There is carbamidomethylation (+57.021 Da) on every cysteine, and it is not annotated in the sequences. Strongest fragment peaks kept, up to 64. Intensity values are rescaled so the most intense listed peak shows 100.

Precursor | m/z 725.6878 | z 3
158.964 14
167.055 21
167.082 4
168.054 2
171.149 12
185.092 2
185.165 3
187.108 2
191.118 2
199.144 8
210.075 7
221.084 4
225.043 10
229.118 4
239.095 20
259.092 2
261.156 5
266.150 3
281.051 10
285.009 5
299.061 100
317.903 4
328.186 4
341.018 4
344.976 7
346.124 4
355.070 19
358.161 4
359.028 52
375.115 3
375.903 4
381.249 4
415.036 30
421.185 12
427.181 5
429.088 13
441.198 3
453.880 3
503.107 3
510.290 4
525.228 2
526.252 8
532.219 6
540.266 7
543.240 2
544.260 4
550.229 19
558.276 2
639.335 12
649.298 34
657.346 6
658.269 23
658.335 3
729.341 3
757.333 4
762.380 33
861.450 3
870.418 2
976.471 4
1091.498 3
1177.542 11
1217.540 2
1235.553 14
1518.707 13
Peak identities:
171.149  a2
199.144  b2
261.156  y2
328.186  b3
346.124  int. EES
358.161  int. VEE
375.115  int. GSDD
421.185  y3
526.252  b5-H2O
532.219  y4-H2O
543.240  int. PSVGSD
544.260  b5
550.229  y4
639.335  b6-H2O
649.298  y5
657.346  b6
762.380  y6
861.450  y7
976.471  y8
1091.498  y9
1217.540  y11-H2O
1235.553  y11
1518.707  y14
Call: VVEESIPSVGSDDVIVECNK (prob. 99%)
Formula: C91H151N23O36S
Error: +0.1 ppm
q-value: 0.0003
Source protein: A-type ATP synthase subunit E (atpE, A0A060HIZ5)
Species: Nitrososphaera viennensis

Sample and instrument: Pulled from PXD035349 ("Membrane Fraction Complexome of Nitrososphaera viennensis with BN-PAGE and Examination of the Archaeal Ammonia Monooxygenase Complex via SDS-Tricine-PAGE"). Organism(s): Nitrososphaera viennensis EN76. Conditions of this sample: strain: EN76; material: membrane fraction; medium: freshwater medium with ammonium chloride and pyruvate; setting: continuous bioreactor culture; extract: n-dodecyl-beta-D-maltoside solubilised membrane proteins, gel bands. Enzyme used for proteolysis: trypsin. Acquisition was done on Q Exactive HF. Fragment peaks have been charge-reduced to 1+ wherever their charge could be determined.